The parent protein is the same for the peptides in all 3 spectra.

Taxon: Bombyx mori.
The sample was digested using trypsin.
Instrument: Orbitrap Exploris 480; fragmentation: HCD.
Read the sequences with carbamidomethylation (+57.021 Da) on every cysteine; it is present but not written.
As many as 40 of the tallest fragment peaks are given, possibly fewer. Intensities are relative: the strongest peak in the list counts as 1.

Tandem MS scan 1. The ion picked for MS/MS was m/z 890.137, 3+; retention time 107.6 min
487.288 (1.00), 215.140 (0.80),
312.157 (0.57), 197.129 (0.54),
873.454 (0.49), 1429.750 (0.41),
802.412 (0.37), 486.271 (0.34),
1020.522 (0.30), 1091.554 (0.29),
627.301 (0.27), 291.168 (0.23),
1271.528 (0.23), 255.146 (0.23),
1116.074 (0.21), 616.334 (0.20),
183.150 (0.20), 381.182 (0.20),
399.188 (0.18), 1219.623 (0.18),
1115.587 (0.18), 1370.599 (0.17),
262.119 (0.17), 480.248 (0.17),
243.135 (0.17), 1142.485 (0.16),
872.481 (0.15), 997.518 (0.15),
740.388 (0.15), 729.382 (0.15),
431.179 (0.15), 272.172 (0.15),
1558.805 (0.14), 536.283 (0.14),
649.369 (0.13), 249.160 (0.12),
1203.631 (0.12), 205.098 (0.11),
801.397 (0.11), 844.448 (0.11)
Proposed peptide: EIPVDSVEIKEPIQAFAWEPVGSK (0.99)
Ion assignments: 197.13 -> PV internal; 215.14 -> a2; 243.14 -> b2; 291.17 -> y3; 312.16 -> PVD internal; 399.19 -> PVDS internal; 431.18 -> DSVE internal; 487.29 -> y5; 536.28 -> b5-H2O; 616.33 -> y6; 627.30 -> PVDSVE internal; 740.39 -> b7; 802.41 -> y7; 873.45 -> y8; 1020.52 -> y9; 1091.55 -> y10; 1115.59 -> y20++; 1219.62 -> y11; 1429.75 -> y13; 1558.81 -> y14

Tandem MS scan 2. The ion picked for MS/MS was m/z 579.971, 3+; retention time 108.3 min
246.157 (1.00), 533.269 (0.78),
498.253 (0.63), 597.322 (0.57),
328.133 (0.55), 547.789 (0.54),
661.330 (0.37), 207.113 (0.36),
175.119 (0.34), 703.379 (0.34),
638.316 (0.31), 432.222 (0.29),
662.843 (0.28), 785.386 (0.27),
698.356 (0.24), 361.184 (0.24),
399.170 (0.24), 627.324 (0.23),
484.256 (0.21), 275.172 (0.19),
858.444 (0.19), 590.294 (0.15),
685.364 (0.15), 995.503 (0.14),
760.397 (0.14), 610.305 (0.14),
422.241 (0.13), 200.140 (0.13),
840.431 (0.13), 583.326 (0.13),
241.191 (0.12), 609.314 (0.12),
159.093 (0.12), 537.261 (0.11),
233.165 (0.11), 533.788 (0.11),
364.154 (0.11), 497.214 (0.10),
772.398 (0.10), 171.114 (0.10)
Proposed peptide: QHTFLVNLFTDFQK (0.99)
Ion assignments: 275.17 -> y2; 422.24 -> y3; 497.21 -> b4-NH3; 498.25 -> y8-NH3++; 537.26 -> y4; 547.79 -> y9-NH3++; 609.31 -> b5-H2O; 610.31 -> b5-NH3; 627.32 -> b5; 638.32 -> y5; 785.39 -> y6; 840.43 -> b7

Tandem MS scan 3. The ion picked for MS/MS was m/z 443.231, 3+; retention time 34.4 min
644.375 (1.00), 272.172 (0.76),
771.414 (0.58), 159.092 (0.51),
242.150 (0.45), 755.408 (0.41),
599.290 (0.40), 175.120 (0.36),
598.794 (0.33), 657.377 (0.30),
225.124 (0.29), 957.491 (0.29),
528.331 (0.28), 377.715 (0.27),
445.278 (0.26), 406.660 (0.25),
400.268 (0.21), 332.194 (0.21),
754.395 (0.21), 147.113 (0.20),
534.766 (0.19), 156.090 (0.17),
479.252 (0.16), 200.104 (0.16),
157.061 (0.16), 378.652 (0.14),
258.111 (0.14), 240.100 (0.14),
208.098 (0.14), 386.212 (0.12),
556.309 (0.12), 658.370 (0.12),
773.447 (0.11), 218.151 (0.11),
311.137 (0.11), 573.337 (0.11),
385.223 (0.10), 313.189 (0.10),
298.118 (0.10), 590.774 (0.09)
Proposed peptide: IQEWNEQKPR (0.99)
Ion assignments: 159.09 -> imm W; 175.12 -> y1; 225.12 -> b2-NH3; 240.10 -> QE-H2O internal; 242.15 -> b2; 258.11 -> QE internal; 272.17 -> y2; 386.21 -> y6++; 400.27 -> y3; 479.25 -> y7++; 528.33 -> y4; 534.77 -> y8-H2O++; 598.79 -> y9-H2O++; 599.29 -> y9-NH3++; 657.38 -> y5; 754.40 -> y6-NH3; 771.41 -> y6; 957.49 -> y7
Likely interfering peptide: IQAQLNAK (2+), giving 147.11 -> y1; 218.15 -> y2; 313.19 -> b3; 332.19 -> y3; 445.28 -> y4; 573.34 -> y5; 644.38 -> y6

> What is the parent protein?
Eukaryotic translation initiation factor 3 subunit B (eIF3-S9, Q1HDZ5).

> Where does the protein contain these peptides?
QHTFLVNLFTDFQK (134-147), EIPVDSVEIKEPIQAFAWEPVGSK (437-460), IQEWNEQKPR (649-658).

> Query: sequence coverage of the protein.
48 of 695 amino acid residues (7%).